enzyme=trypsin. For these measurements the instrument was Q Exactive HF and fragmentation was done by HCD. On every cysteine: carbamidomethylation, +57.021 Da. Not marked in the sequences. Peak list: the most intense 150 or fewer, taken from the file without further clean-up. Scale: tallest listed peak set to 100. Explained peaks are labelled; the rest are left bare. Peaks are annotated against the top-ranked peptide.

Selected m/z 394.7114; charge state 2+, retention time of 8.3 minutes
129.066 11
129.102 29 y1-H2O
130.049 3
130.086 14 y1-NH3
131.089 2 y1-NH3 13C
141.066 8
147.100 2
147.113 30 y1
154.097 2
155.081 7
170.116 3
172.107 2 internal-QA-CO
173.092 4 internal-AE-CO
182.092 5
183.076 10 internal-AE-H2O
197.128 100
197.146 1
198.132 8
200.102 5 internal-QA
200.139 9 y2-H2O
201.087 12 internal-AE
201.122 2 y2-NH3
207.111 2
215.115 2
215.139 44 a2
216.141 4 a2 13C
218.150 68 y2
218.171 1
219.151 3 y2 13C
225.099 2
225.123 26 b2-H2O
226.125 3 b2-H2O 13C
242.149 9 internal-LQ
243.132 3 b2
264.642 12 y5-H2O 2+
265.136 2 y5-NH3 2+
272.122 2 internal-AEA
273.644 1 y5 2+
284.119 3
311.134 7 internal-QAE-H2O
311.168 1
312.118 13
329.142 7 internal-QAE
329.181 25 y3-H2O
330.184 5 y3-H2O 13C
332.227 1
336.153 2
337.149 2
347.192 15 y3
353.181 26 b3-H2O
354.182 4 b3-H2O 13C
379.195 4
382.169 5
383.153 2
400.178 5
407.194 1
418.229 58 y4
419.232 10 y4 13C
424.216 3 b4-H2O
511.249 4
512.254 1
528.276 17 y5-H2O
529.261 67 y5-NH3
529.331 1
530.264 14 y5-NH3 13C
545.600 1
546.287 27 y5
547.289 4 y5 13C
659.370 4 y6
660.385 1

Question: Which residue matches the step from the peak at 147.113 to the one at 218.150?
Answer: The gap is 71.037, which matches alanine (A), residue mass 71.037.

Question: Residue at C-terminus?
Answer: K (lysine).

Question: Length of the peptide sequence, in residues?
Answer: Length: 7 residues.

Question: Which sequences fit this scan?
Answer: ELQAEAK (firm, 99%)

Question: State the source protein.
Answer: Apolipoprotein A-II (APOA2, P02652), residues 56 to 62.